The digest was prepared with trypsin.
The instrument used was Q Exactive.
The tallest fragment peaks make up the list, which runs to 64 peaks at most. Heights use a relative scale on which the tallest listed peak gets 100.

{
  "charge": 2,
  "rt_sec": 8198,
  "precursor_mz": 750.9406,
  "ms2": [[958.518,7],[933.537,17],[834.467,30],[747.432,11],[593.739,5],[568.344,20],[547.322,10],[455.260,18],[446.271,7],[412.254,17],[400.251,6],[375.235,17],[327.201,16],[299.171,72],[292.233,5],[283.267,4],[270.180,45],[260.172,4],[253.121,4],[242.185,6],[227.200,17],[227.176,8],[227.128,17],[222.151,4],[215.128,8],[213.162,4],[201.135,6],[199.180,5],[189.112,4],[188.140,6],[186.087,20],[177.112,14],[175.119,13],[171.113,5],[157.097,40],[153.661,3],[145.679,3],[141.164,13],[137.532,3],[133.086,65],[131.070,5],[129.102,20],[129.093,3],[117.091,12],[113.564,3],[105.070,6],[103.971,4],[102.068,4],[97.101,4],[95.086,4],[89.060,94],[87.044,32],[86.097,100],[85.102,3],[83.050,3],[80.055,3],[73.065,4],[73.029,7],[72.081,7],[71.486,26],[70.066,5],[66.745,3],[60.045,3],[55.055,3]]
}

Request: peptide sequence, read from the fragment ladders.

The precursor at m/z 750.9406 with charge 2+ has a neutral mass of 1499.867 Da.

Take water plus a proton (19.018) as the start and read the y series from the C-terminus:
y1 175.119: +156.101 = R
y3 375.235: +200.116 = a gap (could be L/I + S, or T + V, in either order)
y4 446.271: +71.036 = A
y5 547.322: +101.051 = T
y7 747.432: +200.110 = a gap (could be L/I + S, or T + V, in either order)
y8 834.467: +87.035 = S
y9 933.537: +99.070 = V
Step from the last y ion to MH+: 567.34 = a gap of unknown composition

From the N-terminus, the b series, with one proton (1.007) as its origin:
b 157.097: +156.090 = a gap (could be R, or G + V, in either order)
b 270.180: +113.083 = L/I
b 327.201: +57.021 = G
b 455.260: +128.059 = Q
b 568.344: +113.084 = L/I

Reading, N- to C-terminus: [gap 156.090]LGQLVS[gap 200.110]TA[gap 200.116]R (unresolved stretches are given as masses). L = Leu or Ile.

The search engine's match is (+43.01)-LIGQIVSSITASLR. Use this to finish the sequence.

(+43.01)-L weighs 156.090, for the gap of 156.090.
SI weighs 200.116, for the gap of 200.110.
SL weighs 200.116, for the gap of 200.116.
The peptide's calculated mass is 1499.867 Da.

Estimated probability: 90%
Identified fragments: 86.097 [immonium L/I]; 299.171 [IGQ internal]; 270.180 [b2]; 157.097 [b1]; 834.467 [y8]; 186.087 [GQ internal]; 568.344 [b5]; 129.102 [a1]; 455.260 [b4]; 375.235 [y3]; 412.254 [IGQI internal]; 933.537 [y9]; 327.201 [b3]; 175.119 [y1]; 747.432 [y7]; 547.322 [y5]; 446.271 [y4]; 72.081 [immonium V]; 242.185 [a2]; 171.113 [IG internal]; 60.045 [immonium S]